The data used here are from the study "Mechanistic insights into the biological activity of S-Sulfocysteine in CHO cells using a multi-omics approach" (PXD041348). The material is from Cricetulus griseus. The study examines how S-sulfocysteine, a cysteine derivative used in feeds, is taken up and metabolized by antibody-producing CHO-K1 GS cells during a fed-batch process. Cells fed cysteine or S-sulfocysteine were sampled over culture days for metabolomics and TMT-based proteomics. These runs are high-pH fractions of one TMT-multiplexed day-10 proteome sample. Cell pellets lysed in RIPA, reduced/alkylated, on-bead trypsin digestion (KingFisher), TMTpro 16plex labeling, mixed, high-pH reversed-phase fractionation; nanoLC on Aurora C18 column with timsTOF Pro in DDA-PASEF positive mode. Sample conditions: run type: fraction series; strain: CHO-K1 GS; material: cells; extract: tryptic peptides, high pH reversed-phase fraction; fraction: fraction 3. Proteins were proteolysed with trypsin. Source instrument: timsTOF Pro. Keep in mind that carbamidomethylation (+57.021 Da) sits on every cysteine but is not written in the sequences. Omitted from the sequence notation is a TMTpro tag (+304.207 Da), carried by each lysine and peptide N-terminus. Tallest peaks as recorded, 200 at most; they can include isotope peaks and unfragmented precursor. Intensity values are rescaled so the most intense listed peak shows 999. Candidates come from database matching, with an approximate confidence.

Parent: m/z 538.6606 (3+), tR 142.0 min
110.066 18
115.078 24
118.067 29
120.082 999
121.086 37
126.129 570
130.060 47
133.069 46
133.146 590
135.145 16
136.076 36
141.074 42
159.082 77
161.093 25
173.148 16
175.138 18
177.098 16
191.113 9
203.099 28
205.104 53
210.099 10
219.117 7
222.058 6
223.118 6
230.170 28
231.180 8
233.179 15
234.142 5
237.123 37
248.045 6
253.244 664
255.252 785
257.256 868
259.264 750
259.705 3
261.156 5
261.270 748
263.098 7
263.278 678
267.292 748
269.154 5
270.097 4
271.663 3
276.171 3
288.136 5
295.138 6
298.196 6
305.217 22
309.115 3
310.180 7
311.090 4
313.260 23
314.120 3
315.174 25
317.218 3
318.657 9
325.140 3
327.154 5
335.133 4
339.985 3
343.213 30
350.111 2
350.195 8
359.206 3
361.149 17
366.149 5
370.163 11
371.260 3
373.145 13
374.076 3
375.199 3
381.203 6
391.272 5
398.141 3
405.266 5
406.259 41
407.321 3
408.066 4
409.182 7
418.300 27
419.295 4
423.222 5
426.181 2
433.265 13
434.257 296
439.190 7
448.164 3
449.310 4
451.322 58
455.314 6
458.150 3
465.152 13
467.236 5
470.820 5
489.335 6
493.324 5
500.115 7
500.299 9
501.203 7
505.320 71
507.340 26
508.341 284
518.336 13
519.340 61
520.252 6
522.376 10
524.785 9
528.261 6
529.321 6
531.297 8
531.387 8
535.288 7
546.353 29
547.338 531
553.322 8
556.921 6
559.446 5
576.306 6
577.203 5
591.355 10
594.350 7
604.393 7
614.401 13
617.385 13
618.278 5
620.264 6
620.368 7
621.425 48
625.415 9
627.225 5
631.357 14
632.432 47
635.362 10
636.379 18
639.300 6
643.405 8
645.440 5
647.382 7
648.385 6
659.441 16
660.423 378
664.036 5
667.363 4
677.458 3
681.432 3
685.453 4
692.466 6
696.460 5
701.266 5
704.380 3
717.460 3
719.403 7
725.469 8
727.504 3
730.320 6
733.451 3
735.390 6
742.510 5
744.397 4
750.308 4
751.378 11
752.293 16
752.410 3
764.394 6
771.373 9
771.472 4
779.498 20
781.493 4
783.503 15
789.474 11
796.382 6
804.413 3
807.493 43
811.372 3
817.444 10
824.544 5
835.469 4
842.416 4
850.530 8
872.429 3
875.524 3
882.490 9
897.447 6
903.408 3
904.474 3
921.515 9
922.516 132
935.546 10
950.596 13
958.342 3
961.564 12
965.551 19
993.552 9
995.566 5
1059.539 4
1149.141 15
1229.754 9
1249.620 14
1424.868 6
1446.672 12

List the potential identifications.
ELLFDAIGK
Conf.: high, 99%

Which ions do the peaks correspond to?
120.08 Imm-F, 121.09 Imm-F M+1, 126.13 reporter, 133.15 reporter, 135.15 reporter, 406.26 a1, 434.26 b1, 451.32 y1, 508.34 y2, 519.34 a2, 547.34 b2, 604.39 y3-NH3, 621.43 y3, 632.43 a3, 660.42 b3, 692.47 y4, 779.50 a4, 789.47 b4-H2O, 807.49 b4, 922.52 b5, 993.55 b6

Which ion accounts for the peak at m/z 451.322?
Peak at m/z 451.322, assigned y1: the last residue (K), charge 1+.

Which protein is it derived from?
T-complex protein 11-like protein 1 (I79_003021, G3GYX3), residues 300 to 308; it is shared, with other genes numbering 1.